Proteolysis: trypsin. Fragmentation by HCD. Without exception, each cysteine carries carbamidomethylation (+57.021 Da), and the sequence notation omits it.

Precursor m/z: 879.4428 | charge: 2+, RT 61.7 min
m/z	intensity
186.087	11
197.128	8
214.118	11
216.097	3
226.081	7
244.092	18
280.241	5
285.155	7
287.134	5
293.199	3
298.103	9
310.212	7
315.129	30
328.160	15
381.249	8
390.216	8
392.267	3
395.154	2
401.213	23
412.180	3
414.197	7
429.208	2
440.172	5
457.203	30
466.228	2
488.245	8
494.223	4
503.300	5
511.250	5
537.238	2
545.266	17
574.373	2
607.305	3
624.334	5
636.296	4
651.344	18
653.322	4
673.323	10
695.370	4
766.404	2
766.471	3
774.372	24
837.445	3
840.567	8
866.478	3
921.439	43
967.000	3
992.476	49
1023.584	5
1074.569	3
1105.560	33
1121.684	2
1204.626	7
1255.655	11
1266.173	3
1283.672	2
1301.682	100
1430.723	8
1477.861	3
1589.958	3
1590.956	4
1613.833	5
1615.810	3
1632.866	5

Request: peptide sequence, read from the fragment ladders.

Since the precursor at m/z 879.4428 has charge 2+, its neutral mass is 1756.871 Da.

Reading the y ions from the C-terminus, with water plus a proton (19.018) as the start:
y ion 401.213: +382.195 = a stretch that the mass alone does not identify
y ion 488.245: +87.032 = S
y ion 545.266: +57.021 = G
y ion 673.323: +128.057 = Q
y ion 774.372: +101.049 = T
y ion 921.439: +147.067 = F
y ion 992.476: +71.037 = A
y ion 1105.560: +113.084 = L/I
y ion 1204.626: +99.066 = V
y ion 1301.682: +97.056 = P
y ion 1430.723: +129.041 = E
y ion 1615.810: +185.087 = a mass that would fit A + N, or G + Q
Last y ion to MH+: 142.07 = maybe A + A

b ions in order from the N-terminus, measured from a proton (1.007):
b2 214.118: +213.111 = a mass that would fit G + R, or N + V
b3 328.160: +114.042 = N
b4 457.203: +129.043 = E
b6 653.322: +196.119 = a mass that would fit P + V
b7 766.404: +113.082 = L/I
b8 837.445: +71.041 = A

Across the two ladders, b 214.118 to the complement of y 1615.810: 71.04 = A

Reading, N- to C-terminus: {142.07}ANEPVLAFTQGS{382.195} (unresolved stretches are given as masses). Any L could be I.

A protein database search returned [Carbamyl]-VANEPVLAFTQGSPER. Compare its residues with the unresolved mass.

[Carbamyl]-V accounts for the 142.07 gap (calc. 142.074).
PER accounts for the 382.195 gap (calc. 382.196).
Its calculated mass is 1756.874 Da, and the precursor gives 1756.871.

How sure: secure
Assignments: internal AN (186.087); internal PV (197.128); b2 (214.118); internal NE-CO (216.097); internal NE-H2O (226.081); internal NE (244.092); y2-NH3 (287.134); internal PVL (310.212); internal ANE (315.129); b3 (328.160); internal PVLA (381.249); y3 (401.213); internal ANEP (412.180); a4 (429.208); b4-NH3 (440.172); b4 (457.203); y4 (488.245); y5 (545.266); b6-NH3 (636.296); y12^2+ (651.344); b6 (653.322); y6 (673.323); b7 (766.404); y7 (774.372); b8 (837.445); y8 (921.439); y9 (992.476); y10 (1105.560); y11 (1204.626); y12-H2O (1283.672); y12 (1301.682); y13 (1430.723); y15 (1615.810)